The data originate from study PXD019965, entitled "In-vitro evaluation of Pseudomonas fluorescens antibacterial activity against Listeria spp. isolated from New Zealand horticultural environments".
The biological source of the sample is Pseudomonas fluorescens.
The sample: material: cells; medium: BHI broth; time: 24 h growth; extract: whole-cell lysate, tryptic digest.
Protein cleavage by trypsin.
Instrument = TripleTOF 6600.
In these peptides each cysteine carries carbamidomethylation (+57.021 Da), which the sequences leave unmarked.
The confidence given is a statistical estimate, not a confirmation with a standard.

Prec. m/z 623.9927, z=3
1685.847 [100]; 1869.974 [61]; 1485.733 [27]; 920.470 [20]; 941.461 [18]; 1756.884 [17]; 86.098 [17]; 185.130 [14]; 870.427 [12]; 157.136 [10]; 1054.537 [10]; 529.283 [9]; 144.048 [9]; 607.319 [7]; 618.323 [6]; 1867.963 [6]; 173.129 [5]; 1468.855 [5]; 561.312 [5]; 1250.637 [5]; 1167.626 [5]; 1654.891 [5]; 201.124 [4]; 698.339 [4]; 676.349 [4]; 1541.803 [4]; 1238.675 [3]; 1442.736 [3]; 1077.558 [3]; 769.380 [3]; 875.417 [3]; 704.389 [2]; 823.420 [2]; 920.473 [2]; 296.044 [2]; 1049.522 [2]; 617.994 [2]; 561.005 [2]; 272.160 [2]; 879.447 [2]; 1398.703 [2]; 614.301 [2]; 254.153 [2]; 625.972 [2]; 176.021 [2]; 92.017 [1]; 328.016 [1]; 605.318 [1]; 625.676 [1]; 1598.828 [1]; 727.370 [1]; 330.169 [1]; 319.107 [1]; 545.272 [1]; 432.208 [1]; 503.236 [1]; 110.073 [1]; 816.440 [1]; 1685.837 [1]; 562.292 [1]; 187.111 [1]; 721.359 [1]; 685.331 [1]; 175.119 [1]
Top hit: LASLSCALLATAHNNWK (almost certain)
PTMs: only the fixed ones | Formula: C82H132N24O24S | Calculated mass: 1868.9567 Da | Explained intensity: 73% | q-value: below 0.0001 | Precursor neutral mass: 1868.956 Da | Stretches of unproven order: H13-K17
Peak annotations: Imm-L/I at 86.098, Imm-H at 110.073, a2+ at 157.136, int(SL-CO) at 173.129, b2+ at 185.130, int(SL) at 201.124, b3-H2O+ at 254.153, b3+ at 272.160, int(SCA) at 319.107, b6-H2O+ at 614.301, prec-H2O+++ at 617.994, prec-NH3+++ at 618.323, b7-H2O+ at 685.331, y5+ at 698.339, y6+ at 769.380, b8+ at 816.440, y7+ at 870.427, y8+ at 941.461, y9+ at 1054.537, y10+ at 1167.626, y11+ at 1238.675, y12+ at 1398.703, y13+ at 1485.733, y14+ at 1598.828, y15+ at 1685.847, y16+ at 1756.884, prec+ at 1869.974